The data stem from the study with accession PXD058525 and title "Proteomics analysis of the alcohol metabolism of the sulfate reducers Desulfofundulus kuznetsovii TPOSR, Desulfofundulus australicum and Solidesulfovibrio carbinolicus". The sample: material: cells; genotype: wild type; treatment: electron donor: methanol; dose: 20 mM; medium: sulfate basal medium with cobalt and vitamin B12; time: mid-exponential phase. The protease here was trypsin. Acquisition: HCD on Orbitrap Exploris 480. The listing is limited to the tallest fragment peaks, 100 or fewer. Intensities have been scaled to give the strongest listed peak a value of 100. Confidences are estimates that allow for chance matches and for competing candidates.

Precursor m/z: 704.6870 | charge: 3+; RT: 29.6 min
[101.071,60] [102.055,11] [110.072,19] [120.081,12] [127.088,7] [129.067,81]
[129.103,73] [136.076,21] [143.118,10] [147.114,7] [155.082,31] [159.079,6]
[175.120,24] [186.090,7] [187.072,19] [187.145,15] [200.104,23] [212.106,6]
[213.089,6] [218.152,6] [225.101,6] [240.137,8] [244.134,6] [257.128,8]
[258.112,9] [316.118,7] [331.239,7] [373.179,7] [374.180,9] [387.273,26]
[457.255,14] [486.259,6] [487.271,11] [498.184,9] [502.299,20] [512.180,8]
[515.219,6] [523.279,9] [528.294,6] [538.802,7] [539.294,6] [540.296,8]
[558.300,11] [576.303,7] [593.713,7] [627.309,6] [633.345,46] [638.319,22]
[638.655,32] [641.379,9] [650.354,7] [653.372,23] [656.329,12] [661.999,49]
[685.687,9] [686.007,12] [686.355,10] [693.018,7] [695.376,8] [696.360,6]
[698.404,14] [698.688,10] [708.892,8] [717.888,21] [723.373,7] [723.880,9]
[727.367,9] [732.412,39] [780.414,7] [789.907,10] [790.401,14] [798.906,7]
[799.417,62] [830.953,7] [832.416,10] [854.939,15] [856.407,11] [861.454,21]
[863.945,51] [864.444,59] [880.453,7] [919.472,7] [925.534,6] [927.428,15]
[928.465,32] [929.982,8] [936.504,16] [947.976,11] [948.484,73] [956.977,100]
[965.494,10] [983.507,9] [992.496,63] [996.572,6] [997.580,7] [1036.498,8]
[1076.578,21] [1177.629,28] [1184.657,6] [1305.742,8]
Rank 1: GAAGEEYEKTKSEVMDVLR 99%
Theoretical neutral mass: 2111.0205 Da; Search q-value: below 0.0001; Protein match: Clp protease ClpC (C3Y92_06035, A0A4P6HI48); Location: 778-796
Peaks accounted for: 956.977 (y16^2) | 129.067 (b2) | 948.484 (y8) | 992.496 (y17^2) | 799.417 (y13^2) | 101.071 (a2) | 864.444 (y14^2 iso1) | 863.945 (y14^2) | 661.999 (y17^3) | 633.345 (y5) | 732.412 (y6) | 638.655 (y16^3 iso1) | 928.465 (y15^2) | 1177.629 (y10) | 387.273 (y3) | 175.120 (y1) | 200.104 (b3) | 653.372 (y11^2) | 638.319 (y16^3) | 136.076 (imm(Y)) | 717.888 (y12^2) | 861.454 (y7) | 1076.578 (y9) | 502.299 (y4) | 187.072 (int. GE) | 854.939 (y14-H2O^2) | 947.976 (y16-H2O^2) | 102.055 (imm(E)) | 698.688 (parent-H2O^3) | 258.112 (int. AGE) | 1305.742 (y11) | 257.128 (b4) | 708.892 (y12-H2O^2) | 316.118 (int. GEE) | 538.802 (y9^2) | 919.472 (y15-H2O^2) | 159.079 (int. GE-CO) | 515.219 (b6)